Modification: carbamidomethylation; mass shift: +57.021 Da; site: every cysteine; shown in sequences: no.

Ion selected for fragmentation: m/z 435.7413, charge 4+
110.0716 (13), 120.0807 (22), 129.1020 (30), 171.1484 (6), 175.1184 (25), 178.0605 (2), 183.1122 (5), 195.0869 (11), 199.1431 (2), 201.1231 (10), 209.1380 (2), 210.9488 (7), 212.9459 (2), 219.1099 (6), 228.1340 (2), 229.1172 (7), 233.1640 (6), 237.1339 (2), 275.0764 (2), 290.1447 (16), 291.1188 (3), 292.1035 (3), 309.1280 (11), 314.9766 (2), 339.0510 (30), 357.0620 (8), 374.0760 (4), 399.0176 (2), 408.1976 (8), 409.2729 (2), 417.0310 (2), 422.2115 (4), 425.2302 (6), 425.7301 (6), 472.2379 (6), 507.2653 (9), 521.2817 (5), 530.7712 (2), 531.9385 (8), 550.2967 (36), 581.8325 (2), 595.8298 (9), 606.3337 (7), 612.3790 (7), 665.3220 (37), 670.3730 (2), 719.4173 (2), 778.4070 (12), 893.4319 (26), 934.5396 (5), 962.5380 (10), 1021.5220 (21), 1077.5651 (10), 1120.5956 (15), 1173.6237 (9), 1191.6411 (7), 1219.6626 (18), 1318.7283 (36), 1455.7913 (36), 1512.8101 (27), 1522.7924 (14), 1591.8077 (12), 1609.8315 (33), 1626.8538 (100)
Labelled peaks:
y1 +R	175.1184
y2 +D	290.1447
y3^2 +F	219.1099
y4 +I	550.2967
y5 +D	665.3220
y6 +L	778.4070
y7 +D	893.4319
y8 +K	1021.5220
y9 +V	1120.5956
y10 +V	1219.6626
y11 +V	1318.7283
y12 +H	1455.7913
y13 +G	1512.8101
y14 +N	1626.8538
b2 +LN	228.1340
b4 +GH	422.2115
b5 +V	521.2817
b7 +VV	719.4173
b9 +KD	962.5380
b11^2 +LD	595.8298
y14-NH3	1609.8315
b11-NH3	1173.6237
a9	934.5396
int VV-CO	171.1484
int GH	195.0869
int VV	199.1431
int DL-CO	201.1231
int HV-CO	209.1380
int DL	229.1172
int HV	237.1339
int NGH	309.1280
int NGHV	408.1976
int KDLD	472.2379
immonium H	110.0716
immonium F	120.0807
Suggested sequence: LNGHVVVKDLDIFDR (0.99)
Mass error: -0.3 ppm
Intensity explained: 75%
Bond coverage: 14 of 14
From protein: Malectin (MLEC, Q14165)
Organism: Homo sapiens
Order not shown by the fragments: none

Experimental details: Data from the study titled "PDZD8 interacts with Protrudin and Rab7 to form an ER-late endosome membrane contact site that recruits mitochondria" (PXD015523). The biological source of the sample is Homo sapiens. DSP-crosslinked HCT116 lysates; antibody pull-down on protein G magnetic beads, on-column trypsin digestion, C18 StageTips; 50 cm PepMap column, 140 min gradient, Q Exactive Plus, data-dependent top-10 HCD; MaxQuant/Andromeda peak lists. Peptides were produced with trypsin as the protease. The mass spectrometer was Q Exactive Plus. The software merged each recognised isotope cluster into one peak at charge 1.